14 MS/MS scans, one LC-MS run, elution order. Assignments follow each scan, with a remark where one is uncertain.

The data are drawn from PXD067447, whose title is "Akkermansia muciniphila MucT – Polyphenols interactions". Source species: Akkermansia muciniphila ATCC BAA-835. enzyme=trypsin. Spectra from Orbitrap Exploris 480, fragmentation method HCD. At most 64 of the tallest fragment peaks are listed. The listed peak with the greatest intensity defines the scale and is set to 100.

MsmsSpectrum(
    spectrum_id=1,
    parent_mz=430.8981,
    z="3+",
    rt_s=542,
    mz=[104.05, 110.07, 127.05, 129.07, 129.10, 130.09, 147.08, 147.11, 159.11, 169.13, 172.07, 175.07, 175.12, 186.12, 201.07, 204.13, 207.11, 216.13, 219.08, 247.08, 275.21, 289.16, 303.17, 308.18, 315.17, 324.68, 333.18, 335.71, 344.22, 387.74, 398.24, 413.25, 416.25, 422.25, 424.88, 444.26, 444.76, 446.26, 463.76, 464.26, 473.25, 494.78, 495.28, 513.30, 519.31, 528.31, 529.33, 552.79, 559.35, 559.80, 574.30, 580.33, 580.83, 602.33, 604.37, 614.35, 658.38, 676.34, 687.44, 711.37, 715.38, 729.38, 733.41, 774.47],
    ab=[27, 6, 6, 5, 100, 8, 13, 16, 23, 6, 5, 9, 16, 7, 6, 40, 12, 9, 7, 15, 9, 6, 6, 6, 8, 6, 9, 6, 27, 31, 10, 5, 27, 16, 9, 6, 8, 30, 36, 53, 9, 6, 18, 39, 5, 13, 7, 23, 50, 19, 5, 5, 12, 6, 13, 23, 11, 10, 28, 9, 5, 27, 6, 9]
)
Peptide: SVDRFAPQDKK
Est. probability: 90%
Modifications: none
Intensity explained: 22%
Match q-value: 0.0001
Neutral mass: 1289.672 Da
Annotation:
m/z 147.11: y1
m/z 275.21: y2
m/z 308.18: y5²⁺
m/z 495.28: y8²⁺
m/z 552.79: y9²⁺
m/z 602.33: y10²⁺
m/z 676.34: b6
m/z 129.10: y1-H2O
m/z 130.09: y1-NH3
m/z 159.11: a2
Probable second peptide in the scan: SSKLLEGK (2+, m/z 431.26): b2 175.07, y2 204.13, b3 303.17, y3 333.18, b4 416.25, y4 446.26, b5 529.33, y5 559.35, b6 658.38, y6 687.44, y7 774.47

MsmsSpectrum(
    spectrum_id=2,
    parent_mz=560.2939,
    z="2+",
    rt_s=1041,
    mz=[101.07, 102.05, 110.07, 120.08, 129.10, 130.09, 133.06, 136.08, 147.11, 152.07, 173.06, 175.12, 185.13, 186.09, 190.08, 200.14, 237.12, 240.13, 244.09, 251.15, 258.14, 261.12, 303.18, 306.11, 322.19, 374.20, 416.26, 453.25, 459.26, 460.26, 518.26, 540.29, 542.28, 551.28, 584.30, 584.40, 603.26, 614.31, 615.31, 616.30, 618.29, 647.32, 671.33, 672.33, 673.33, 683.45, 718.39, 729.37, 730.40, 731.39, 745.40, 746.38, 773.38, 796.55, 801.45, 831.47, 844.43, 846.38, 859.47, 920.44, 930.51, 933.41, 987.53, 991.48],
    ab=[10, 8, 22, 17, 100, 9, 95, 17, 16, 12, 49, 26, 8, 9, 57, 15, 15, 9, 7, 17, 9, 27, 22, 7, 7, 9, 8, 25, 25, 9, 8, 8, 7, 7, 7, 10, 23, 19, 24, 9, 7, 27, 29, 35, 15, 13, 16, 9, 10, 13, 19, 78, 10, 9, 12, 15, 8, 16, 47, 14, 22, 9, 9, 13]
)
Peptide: KAFGLPDDEK
Est. probability: 90%
Modifications: none
Intensity explained: 19%
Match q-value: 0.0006
Neutral mass: 1118.573 Da
Annotation:
m/z 147.11: y1
m/z 603.26: y5
m/z 920.44: y8
m/z 991.48: y9
m/z 200.14: b2
m/z 844.43: b8
m/z 129.10: y1-H2O
m/z 130.09: y1-NH3
m/z 258.14: y2-H2O
m/z 551.28: precursor-H2O²⁺
m/z 102.05: imm E
m/z 120.08: imm F

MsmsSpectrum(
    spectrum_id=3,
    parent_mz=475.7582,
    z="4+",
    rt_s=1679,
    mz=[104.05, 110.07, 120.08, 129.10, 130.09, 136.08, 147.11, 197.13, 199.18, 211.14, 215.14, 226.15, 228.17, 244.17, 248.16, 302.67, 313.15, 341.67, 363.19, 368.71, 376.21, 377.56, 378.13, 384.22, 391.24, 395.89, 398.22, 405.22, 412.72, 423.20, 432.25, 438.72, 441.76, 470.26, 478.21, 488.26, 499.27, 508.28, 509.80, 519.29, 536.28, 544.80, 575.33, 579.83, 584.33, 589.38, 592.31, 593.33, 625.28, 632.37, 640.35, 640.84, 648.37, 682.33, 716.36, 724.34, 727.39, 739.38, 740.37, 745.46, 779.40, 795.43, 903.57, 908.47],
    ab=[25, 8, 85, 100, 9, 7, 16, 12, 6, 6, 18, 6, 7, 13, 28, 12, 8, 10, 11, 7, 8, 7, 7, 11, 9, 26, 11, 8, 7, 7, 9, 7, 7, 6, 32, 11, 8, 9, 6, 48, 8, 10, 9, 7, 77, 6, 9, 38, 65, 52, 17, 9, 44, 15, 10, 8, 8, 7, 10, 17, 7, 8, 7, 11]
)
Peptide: VKYKGTLLDGTVFDDTK
Est. probability: 99%
Modifications: none
Intensity explained: 37%
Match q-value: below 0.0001
Neutral mass: 1899.004 Da
Annotation:
m/z 147.11: y1
m/z 248.16: y2
m/z 363.19: y3
m/z 478.21: y4
m/z 625.28: y5
m/z 313.15: y5²⁺
m/z 228.17: b2
m/z 391.24: b3
m/z 903.57: b8
m/z 509.80: b9²⁺
m/z 129.10: y1-H2O
m/z 130.09: y1-NH3
m/z 211.14: b2-NH3
m/z 579.83: b11-H2O²⁺
m/z 378.13: internal FDD
m/z 120.08: imm F
m/z 136.08: imm Y

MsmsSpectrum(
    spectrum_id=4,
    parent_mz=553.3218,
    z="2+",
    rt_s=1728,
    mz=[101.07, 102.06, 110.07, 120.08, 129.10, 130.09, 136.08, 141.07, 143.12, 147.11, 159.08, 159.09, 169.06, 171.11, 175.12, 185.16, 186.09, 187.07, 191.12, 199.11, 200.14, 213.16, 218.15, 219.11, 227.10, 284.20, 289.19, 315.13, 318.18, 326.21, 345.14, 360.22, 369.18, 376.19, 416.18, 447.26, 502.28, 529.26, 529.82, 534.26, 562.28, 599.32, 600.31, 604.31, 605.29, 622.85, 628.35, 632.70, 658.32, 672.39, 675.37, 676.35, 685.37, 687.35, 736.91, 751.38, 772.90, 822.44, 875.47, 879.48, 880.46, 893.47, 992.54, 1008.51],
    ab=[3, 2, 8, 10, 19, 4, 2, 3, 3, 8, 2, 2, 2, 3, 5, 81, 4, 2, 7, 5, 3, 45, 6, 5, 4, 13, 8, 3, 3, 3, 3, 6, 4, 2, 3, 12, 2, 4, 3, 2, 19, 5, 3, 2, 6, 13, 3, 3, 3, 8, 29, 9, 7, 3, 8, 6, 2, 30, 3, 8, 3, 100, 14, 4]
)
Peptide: IVAFLDSAAAK
Est. probability: 90%
Modifications: none
Intensity explained: 74%
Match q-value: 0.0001
Neutral mass: 1104.629 Da
Annotation:
m/z 147.11: y1
m/z 218.15: y2
m/z 289.19: y3
m/z 360.22: y4
m/z 447.26: y5
m/z 562.28: y6
m/z 675.37: y7
m/z 822.44: y8
m/z 893.47: y9
m/z 992.54: y10
m/z 213.16: b2
m/z 284.20: b3
m/z 129.10: y1-H2O
m/z 130.09: y1-NH3
m/z 200.14: y2-H2O
m/z 875.47: y9-H2O
m/z 185.16: a2
m/z 141.07: internal SA-H2O
m/z 143.12: internal VA-CO
m/z 159.08: internal SA
m/z 171.11: internal VA
m/z 191.12: internal AF-CO
m/z 219.11: internal AF
m/z 318.18: internal VAF
m/z 345.14: internal DSAA
m/z 376.19: internal FLD
m/z 120.08: imm F

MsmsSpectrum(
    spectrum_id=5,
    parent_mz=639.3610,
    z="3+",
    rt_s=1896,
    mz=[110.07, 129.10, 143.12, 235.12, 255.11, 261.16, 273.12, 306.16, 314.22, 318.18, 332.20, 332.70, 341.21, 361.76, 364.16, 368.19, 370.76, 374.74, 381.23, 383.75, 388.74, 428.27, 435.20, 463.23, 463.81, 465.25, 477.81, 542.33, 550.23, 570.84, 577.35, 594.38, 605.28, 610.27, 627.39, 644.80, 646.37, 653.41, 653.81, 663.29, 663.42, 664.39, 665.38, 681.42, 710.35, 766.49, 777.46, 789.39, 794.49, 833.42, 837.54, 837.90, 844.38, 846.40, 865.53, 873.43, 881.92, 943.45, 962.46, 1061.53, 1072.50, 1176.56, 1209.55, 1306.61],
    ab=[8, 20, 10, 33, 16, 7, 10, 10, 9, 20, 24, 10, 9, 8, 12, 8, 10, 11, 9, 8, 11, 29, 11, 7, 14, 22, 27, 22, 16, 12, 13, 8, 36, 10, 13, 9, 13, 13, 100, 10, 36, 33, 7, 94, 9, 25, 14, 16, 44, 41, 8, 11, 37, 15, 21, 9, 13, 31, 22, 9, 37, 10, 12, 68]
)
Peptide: RLKTKLDVEGILDEMR
Est. probability: 99%
Modifications: none
Intensity explained: 20%
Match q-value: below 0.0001
Neutral mass: 1915.061 Da
Annotation:
m/z 306.16: y2
m/z 435.20: y3
m/z 550.23: y4
m/z 833.42: y7
m/z 962.46: y8
m/z 1061.53: y9
m/z 1176.56: y10
m/z 314.22: b5²⁺
m/z 370.76: b6²⁺
m/z 428.27: b7²⁺
m/z 477.81: b8²⁺
m/z 542.33: b9²⁺
m/z 570.84: b10²⁺
m/z 627.39: b11²⁺
m/z 361.76: b6-H2O²⁺
Probable second peptide in the scan: QLRPVSIANGTIPHEVYSEFGGGK (4+, m/z 639.84): y3 261.16, y4 318.18, y5 465.25, b5 594.38, b7 794.49, y8 844.38, b8 865.53, y9 943.45, y10 1072.50, y11 1209.55, y12 1306.61

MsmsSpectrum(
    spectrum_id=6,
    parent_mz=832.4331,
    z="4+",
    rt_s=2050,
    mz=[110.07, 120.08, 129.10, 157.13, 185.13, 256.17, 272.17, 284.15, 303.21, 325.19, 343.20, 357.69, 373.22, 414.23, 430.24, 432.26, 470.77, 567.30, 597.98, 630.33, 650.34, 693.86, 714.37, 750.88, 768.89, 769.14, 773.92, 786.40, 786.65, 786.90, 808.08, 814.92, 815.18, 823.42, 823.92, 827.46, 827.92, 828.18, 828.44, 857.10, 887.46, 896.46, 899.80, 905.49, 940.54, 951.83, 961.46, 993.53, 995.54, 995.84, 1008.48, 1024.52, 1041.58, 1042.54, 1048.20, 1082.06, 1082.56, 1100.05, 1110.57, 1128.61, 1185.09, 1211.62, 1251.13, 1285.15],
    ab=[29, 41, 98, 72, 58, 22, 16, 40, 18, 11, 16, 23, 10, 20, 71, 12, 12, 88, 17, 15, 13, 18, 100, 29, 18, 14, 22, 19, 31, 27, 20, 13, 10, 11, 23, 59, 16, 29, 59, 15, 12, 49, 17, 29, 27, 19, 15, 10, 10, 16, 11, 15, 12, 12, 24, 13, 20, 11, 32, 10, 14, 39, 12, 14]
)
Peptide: ALASMGVKFPEGSFIKYNSGNSTLLFHGTPR
Est. probability: 99%
Modifications: none
Intensity explained: 73%
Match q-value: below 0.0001
Neutral mass: 3325.703 Da
Annotation:
m/z 272.17: y2
m/z 373.22: y3
m/z 430.24: y4
m/z 567.30: y5
m/z 284.15: y5²⁺
m/z 714.37: y6
m/z 357.69: y6²⁺
m/z 827.46: y7
m/z 414.23: y7²⁺
m/z 940.54: y8
m/z 470.77: y8²⁺
m/z 1041.58: y9
m/z 1128.61: y10
m/z 650.34: y12²⁺
m/z 693.86: y13²⁺
m/z 750.88: y14²⁺
m/z 896.46: y16²⁺
m/z 597.98: y16³⁺
m/z 1211.62: y22²⁺
m/z 808.08: y22³⁺
m/z 1285.15: y23²⁺
m/z 857.10: y23³⁺
m/z 899.80: y24³⁺
m/z 951.83: y26³⁺
m/z 1024.52: y28³⁺
m/z 1048.20: y29³⁺
m/z 786.40: y29⁴⁺
m/z 185.13: b2
m/z 256.17: b3
m/z 343.20: b4
m/z 630.33: b7
m/z 905.49: b9
m/z 1100.05: b21²⁺
m/z 887.46: y16-H2O²⁺
m/z 325.19: b4-H2O
m/z 1185.09: b23-H2O²⁺
m/z 157.13: a2
m/z 828.18: precursor-NH3⁴⁺
m/z 432.26: internal GVKF
m/z 110.07: imm H
m/z 120.08: imm F
m/z 786.65: y29⁴⁺ isotope
m/z 786.90: y29⁴⁺ 2nd isotope

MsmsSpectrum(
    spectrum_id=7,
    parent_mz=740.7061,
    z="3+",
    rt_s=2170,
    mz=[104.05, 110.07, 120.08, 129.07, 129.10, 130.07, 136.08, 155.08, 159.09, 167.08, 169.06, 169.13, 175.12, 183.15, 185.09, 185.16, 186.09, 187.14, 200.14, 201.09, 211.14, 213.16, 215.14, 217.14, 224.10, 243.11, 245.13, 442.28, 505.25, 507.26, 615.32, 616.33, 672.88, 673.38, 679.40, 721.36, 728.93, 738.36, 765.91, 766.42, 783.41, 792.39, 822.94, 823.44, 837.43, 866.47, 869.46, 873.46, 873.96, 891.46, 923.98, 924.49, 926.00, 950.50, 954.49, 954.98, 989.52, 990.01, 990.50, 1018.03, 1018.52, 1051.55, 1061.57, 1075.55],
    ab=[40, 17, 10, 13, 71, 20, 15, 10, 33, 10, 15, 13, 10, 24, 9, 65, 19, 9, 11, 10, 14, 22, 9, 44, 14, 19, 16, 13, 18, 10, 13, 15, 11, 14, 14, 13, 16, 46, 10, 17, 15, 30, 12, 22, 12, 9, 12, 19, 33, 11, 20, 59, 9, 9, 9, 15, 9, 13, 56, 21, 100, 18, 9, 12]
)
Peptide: GQGMTTNWLRPIQMVSGSTR
Est. probability: 99%
Modifications: none
Intensity explained: 29%
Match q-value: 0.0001
Neutral mass: 2219.096 Da
Annotation:
m/z 175.12: y1
m/z 507.26: y5
m/z 1075.55: y10
m/z 616.33: y11²⁺
m/z 672.88: y12²⁺
m/z 765.91: y13²⁺
m/z 822.94: y14²⁺
m/z 873.46: y15²⁺
m/z 923.98: y16²⁺
m/z 989.52: y17²⁺
m/z 1018.03: y18²⁺
m/z 186.09: b2
m/z 243.11: b3
m/z 169.06: b2-NH3
m/z 104.05: imm M
m/z 159.09: imm W
m/z 673.38: y12²⁺ isotope
m/z 766.42: y13²⁺ isotope
m/z 823.44: y14²⁺ isotope
m/z 873.96: y15²⁺ isotope
m/z 990.01: y17²⁺ isotope

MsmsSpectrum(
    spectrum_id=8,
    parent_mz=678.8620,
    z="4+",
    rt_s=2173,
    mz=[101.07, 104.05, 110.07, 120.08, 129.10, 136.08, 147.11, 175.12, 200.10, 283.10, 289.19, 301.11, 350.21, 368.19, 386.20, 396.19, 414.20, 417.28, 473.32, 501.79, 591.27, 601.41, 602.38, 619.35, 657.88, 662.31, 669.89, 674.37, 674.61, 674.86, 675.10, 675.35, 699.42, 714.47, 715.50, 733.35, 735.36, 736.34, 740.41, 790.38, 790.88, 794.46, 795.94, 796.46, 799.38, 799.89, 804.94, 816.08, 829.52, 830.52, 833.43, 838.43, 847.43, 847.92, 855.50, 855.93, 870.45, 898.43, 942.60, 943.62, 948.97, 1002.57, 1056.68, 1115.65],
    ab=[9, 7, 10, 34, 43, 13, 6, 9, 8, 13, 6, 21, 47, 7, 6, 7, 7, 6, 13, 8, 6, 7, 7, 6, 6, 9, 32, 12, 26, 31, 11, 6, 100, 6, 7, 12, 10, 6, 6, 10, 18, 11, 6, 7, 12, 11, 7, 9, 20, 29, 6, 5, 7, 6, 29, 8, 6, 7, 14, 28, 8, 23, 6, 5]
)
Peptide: QAKEMGFSDKYLAQIFGVPEKAVR
Est. probability: 90%
Modifications: none
Intensity explained: 52%
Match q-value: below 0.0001
Neutral mass: 2711.419 Da
Annotation:
m/z 175.12: y1
m/z 473.32: y4
m/z 699.42: y6
m/z 350.21: y6²⁺
m/z 855.50: y8
m/z 1002.57: y9
m/z 501.79: y9²⁺
m/z 1115.65: y10
m/z 657.88: y12²⁺
m/z 795.94: y14²⁺
m/z 838.43: y22³⁺
m/z 200.10: b2
m/z 735.36: b13²⁺
m/z 799.38: b14²⁺
m/z 855.93: b15²⁺
m/z 790.38: b14-H2O²⁺
m/z 790.88: b14-NH3²⁺
m/z 948.97: b17-H2O²⁺
m/z 101.07: a1
m/z 674.37: precursor-H2O⁴⁺
m/z 674.61: precursor-NH3⁴⁺
m/z 104.05: imm M
m/z 120.08: imm F
m/z 136.08: imm Y
m/z 674.86: precursor-NH3⁴⁺ isotope

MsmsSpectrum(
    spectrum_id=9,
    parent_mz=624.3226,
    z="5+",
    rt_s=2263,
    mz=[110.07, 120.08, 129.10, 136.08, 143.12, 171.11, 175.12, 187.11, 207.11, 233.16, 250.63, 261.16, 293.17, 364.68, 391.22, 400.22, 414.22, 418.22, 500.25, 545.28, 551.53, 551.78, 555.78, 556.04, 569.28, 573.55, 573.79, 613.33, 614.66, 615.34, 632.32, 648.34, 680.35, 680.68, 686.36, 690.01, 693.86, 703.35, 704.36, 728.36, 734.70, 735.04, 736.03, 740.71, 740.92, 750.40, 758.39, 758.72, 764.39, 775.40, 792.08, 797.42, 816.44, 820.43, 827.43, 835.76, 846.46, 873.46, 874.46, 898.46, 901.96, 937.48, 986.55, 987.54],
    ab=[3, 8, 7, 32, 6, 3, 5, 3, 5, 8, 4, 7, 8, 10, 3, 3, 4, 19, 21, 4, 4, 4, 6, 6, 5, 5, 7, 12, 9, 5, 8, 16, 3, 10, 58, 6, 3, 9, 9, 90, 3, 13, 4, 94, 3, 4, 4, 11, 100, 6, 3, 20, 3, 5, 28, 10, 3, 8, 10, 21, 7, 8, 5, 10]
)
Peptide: LRDDLDVAYNTWRLHLLRGNYDGWR
Est. probability: 99%
Modifications: none
Intensity explained: 71%
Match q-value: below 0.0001
Neutral mass: 3116.577 Da
Annotation:
m/z 175.12: y1
m/z 418.22: y3
m/z 693.86: y11²⁺
m/z 750.40: y12²⁺
m/z 614.66: y14³⁺
m/z 648.34: y15³⁺
m/z 686.36: y16³⁺
m/z 740.71: y17³⁺
m/z 764.39: y18³⁺
m/z 797.42: y19³⁺
m/z 835.76: y20³⁺
m/z 873.46: y21³⁺
m/z 500.25: b4
m/z 250.63: b4²⁺
m/z 613.33: b5
m/z 728.36: b6
m/z 364.68: b6²⁺
m/z 827.43: b7
m/z 414.22: b7²⁺
m/z 898.46: b8
m/z 143.12: internal VA-CO
m/z 171.11: internal VA
m/z 110.07: imm H
m/z 136.08: imm Y

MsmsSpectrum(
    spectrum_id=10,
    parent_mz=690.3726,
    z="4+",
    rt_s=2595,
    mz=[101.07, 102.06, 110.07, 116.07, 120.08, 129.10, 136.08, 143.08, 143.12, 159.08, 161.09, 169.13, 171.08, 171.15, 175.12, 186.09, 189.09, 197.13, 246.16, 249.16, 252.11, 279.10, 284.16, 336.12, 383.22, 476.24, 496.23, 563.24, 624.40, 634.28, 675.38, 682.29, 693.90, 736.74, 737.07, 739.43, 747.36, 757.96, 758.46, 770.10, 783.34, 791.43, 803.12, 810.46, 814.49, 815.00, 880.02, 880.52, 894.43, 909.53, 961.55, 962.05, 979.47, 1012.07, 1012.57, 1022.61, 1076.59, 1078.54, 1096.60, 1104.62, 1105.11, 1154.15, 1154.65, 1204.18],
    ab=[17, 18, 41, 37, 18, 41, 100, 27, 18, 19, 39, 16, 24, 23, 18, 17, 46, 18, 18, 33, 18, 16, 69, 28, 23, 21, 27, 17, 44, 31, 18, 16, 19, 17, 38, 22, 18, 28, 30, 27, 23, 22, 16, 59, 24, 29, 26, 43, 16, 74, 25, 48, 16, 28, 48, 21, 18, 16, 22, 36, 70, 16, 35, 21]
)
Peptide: KIPLKEQGSVEDIAALTAFLASDDAR
Est. probability: 60%
Other contenders: none of these - 40%
Neutral mass: 2757.461 Da
Annotation:
m/z 175.12: y1
m/z 246.16: y2
m/z 563.24: y5
m/z 634.28: y6
m/z 747.36: y7
m/z 894.43: y8
m/z 101.07: imm Q
m/z 102.06: imm E
m/z 120.08: imm F

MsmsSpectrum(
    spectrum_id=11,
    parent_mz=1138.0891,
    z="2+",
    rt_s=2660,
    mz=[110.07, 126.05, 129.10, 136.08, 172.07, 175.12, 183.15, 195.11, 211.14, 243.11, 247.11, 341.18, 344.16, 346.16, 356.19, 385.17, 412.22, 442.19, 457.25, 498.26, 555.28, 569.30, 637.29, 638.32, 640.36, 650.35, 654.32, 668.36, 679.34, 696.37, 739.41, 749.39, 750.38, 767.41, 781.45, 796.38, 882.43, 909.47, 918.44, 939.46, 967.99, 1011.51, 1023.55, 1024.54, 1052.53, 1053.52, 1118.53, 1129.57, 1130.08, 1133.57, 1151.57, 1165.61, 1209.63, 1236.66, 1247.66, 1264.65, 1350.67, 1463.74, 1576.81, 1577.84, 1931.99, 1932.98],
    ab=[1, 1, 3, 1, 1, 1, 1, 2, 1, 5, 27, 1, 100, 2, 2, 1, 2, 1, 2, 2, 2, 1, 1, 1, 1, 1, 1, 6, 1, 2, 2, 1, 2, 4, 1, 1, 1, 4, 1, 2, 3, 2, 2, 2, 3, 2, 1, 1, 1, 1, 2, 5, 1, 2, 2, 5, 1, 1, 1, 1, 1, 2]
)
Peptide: GNALPTAAAPESALPASEGLLPPM
Est. probability: 90%
Modifications: none
Intensity explained: 73%
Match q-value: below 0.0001
Neutral mass: 2274.164 Da
Annotation:
m/z 247.11: y2
m/z 344.16: y3
m/z 457.25: y4
m/z 1011.51: y10
m/z 172.07: b2
m/z 243.11: b3
m/z 356.19: b4
m/z 696.37: b8
m/z 767.41: b9
m/z 1151.57: b13
m/z 1264.65: b14
m/z 1931.99: b21
m/z 679.34: b8-NH3
m/z 749.39: b9-H2O
m/z 750.38: b9-NH3
m/z 1236.66: a14
m/z 1129.57: precursor-NH3²⁺
m/z 183.15: internal LP-CO
m/z 195.11: internal PP
m/z 211.14: internal LP
m/z 341.18: internal PTAA
m/z 385.17: internal APES
m/z 412.22: internal PTAAA
m/z 442.19: internal PASEG
m/z 498.26: internal PESAL
m/z 555.28: internal PASEGL
m/z 1932.98: b21 isotope

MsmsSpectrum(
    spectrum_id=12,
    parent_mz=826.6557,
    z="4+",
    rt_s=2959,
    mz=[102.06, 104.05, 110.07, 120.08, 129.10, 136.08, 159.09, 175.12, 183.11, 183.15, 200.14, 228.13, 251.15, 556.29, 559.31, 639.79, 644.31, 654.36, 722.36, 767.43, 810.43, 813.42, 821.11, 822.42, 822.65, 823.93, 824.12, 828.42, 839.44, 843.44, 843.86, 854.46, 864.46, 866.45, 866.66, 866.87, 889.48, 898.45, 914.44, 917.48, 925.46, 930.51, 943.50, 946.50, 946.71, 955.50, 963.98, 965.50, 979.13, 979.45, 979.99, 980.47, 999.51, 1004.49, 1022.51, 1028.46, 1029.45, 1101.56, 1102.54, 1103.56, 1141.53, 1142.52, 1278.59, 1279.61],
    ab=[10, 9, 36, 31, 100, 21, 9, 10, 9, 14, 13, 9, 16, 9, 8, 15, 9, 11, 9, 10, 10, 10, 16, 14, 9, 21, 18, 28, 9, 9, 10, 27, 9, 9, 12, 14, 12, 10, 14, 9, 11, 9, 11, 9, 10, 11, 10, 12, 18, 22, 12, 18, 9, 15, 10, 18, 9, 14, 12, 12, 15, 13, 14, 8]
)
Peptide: GALKADFWDVNKMAEHIVHLCTDEELYR
Est. probability: 90%
Modifications: none
Intensity explained: 24%
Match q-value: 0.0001
Neutral mass: 3302.594 Da
Annotation:
m/z 175.12: y1
m/z 1141.53: y9
m/z 1278.59: y10
m/z 639.79: y10²⁺
m/z 914.44: y15²⁺
m/z 1004.49: b9
m/z 1103.56: b10
m/z 963.98: b17²⁺
m/z 102.06: imm E
m/z 104.05: imm M
m/z 110.07: imm H
m/z 120.08: imm F
m/z 136.08: imm Y
m/z 159.09: imm W

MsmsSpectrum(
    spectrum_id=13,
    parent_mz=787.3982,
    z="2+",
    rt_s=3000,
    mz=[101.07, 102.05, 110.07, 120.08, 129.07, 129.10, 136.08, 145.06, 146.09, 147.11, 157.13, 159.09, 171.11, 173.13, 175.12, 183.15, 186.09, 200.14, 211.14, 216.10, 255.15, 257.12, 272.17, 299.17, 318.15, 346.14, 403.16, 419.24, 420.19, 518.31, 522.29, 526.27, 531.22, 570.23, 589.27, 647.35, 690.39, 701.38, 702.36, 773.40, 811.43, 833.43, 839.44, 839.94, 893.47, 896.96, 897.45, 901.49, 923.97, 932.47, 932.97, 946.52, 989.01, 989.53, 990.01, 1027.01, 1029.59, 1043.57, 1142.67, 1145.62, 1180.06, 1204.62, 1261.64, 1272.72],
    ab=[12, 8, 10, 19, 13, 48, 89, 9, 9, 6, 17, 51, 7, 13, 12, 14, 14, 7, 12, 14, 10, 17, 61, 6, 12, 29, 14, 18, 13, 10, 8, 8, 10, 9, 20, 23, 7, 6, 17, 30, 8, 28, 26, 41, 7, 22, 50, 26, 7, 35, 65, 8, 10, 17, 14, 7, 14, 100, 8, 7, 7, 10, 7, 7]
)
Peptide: [Gln->pyro-Glu]-QYAGQPLWEVFPR
Est. probability: 99%
Modifications: cyclisation to pyroglutamate on the N-terminus
Intensity explained: 49%
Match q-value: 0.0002
Neutral mass: 1572.782 Da
Annotation:
m/z 175.12: y1
m/z 272.17: y2
m/z 419.24: y3
m/z 518.31: y4
m/z 647.35: y5
m/z 833.43: y6
m/z 946.52: y7
m/z 1043.57: y8
m/z 522.29: y8²⁺
m/z 346.14: b3
m/z 403.16: b4
m/z 531.22: b5
m/z 255.15: y2-NH3
m/z 318.15: a3
m/z 129.07: internal AG
m/z 183.15: internal PL-CO
m/z 186.09: internal GQ
m/z 211.14: internal PL
m/z 257.12: internal AGQ
m/z 420.19: internal YAGQ
m/z 526.27: internal PLWE
m/z 101.07: imm Q
m/z 102.05: imm E
m/z 120.08: imm F
m/z 136.08: imm Y
m/z 159.09: imm W
Probable second peptide in the scan: EGWNTSIDCYLADGGYEELKKALGMEPR (4+, m/z 787.13): y5 589.27, y6 702.36, y7 773.40, y8 901.49, y9 1029.59, y10 1142.67

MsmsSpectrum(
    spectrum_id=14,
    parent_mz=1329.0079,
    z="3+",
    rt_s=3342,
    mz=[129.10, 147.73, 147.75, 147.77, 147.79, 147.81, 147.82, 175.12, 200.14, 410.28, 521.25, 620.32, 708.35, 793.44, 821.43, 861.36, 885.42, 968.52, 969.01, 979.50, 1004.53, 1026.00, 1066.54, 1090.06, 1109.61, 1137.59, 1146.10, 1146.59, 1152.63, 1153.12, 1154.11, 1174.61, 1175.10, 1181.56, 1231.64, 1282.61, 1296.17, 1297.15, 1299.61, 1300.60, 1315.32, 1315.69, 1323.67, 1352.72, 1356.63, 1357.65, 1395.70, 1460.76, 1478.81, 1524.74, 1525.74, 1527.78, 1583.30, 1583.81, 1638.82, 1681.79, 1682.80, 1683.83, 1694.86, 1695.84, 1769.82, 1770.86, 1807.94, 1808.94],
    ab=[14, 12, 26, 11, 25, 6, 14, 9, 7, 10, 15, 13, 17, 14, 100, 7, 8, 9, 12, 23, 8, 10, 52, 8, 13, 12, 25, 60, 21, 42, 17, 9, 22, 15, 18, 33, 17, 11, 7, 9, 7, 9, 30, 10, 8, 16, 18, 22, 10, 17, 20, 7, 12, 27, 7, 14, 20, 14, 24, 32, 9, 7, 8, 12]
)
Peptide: GRTMYVIPFCMGPLDSPLAKIGIEITDSPYVVTNMR
Est. probability: 99%
Modifications: none
Intensity explained: 60%
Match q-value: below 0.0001
Neutral mass: 3984.002 Da
Annotation:
m/z 175.12: y1
m/z 521.25: y4
m/z 620.32: y5
m/z 979.50: y8
m/z 1066.54: y9
m/z 1181.56: y10
m/z 1282.61: y11
m/z 1395.70: y12
m/z 1524.74: y13
m/z 1694.86: y15
m/z 1807.94: y16
m/z 968.52: y17²⁺
m/z 1152.63: y21²⁺
m/z 708.35: b6
m/z 821.43: b7
m/z 1299.61: b11
m/z 1356.63: b12
m/z 1681.79: b15
m/z 1146.10: b21²⁺
m/z 1174.61: b22²⁺
m/z 1525.74: y28-NH3²⁺
m/z 1137.59: b21-NH3²⁺
m/z 793.44: a7
m/z 200.14: internal AK
m/z 410.28: internal PLAK
m/z 969.01: y17²⁺ isotope
m/z 1146.59: b21²⁺ isotope
m/z 1153.12: y21²⁺ isotope
m/z 1175.10: b22²⁺ isotope
m/z 1682.80: b15 isotope
m/z 1808.94: y16 isotope